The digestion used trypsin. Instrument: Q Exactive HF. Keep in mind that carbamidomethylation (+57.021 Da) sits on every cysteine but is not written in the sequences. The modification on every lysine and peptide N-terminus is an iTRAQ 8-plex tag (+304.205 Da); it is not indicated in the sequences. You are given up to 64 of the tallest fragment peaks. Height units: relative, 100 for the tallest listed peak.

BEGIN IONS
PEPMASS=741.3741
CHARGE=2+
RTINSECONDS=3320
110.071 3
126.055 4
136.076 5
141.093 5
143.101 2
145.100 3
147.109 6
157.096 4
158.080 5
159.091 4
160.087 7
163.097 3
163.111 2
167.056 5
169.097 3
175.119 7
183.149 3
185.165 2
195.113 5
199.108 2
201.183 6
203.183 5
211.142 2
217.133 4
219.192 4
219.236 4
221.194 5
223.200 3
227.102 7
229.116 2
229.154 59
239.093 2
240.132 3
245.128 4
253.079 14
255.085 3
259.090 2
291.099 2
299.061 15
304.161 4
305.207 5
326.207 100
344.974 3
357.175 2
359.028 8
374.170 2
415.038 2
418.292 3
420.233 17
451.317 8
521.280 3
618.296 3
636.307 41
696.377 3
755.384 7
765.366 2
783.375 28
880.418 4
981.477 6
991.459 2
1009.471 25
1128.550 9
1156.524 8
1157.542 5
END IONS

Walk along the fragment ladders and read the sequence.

The precursor's neutral mass is 1480.734 Da, given m/z 741.3741 and charge 2+.

Take a proton (1.007) as the start and read the b series from the N-terminus:
b1 420.233: +419.226 = D with the terminal +304.21
b2 521.280: +101.047 = T
b3 636.307: +115.027 = D
b4 783.375: +147.068 = F
b5 880.418: +97.043 = P
b6 1009.471: +129.053 = E
b7 1156.524: +147.053 = F
Last b -> MH+ - H2O (whole peptide): 307.21 = a stretch of undetermined residues

From these steps alone: DTDFPEF[307.21].

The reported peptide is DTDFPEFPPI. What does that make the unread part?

Gap 307.21 -> PPI (307.190)
Total: 1480.739 Da calculated, 1480.734 Da from the precursor.

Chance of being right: 0.99
Labelled peaks: 229.154 -> y2, 326.207 -> y3, 420.233 -> b1, 521.280 -> b2, 636.307 -> b3, 783.375 -> b4, 880.418 -> b5, 1009.471 -> b6, 1156.524 -> b7, 211.142 -> y2-18, 618.296 -> b3-18, 765.366 -> b4-18, 991.459 -> b6-18, 981.477 -> a6, 227.102 -> int(PE), 245.128 -> int(FP), 305.207 -> whole tag